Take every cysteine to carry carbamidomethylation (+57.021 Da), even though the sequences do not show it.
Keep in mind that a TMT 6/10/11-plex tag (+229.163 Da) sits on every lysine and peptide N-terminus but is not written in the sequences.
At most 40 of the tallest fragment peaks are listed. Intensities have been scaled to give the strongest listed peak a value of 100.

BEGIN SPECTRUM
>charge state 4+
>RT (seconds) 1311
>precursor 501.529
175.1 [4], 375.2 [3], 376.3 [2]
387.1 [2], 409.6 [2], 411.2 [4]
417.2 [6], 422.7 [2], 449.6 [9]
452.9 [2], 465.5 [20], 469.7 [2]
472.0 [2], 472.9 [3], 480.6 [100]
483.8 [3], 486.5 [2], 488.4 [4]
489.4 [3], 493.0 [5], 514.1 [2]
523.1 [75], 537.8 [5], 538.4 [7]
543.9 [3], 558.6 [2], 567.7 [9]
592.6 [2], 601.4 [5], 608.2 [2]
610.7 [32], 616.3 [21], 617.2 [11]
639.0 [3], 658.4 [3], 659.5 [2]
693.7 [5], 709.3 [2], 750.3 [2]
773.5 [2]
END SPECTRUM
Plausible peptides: {"KQEDDRDGLLAER": "99%"}
Modified residues: only the fixed ones; Calculated monoisotopic mass: 2002.0849 Da; Bond coverage: 9 of 12; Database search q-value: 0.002; Measured neutral mass: 2002.087 Da
Fragment assignments: b4^2 480.6, y9^2 523.1, b12^3 610.7, b6^2 616.3, y8^2 465.5, b7^3 449.6, b11^3 567.7, y5 601.4, y4 488.4, y1 175.1, y6 658.4, y3 375.2, y7 773.5

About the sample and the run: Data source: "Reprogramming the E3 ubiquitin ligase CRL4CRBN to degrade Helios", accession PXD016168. The biological material was derived from Homo sapiens. Sample conditions: run type: fraction series; strain: Jurkat; material: cells; health: T-cell acute lymphoblastic leukemia cell line; time: 4 hours; tmt channels: vehicle (DMSO) x3, ALV1 1 µM, ALV2 1 µM; fraction: 10. The enzyme used for digestion was trypsin. Fragment spectra were generated by CID and measured on Orbitrap Fusion Lumos. Expect fragment mass errors of up to 0.5 m/z.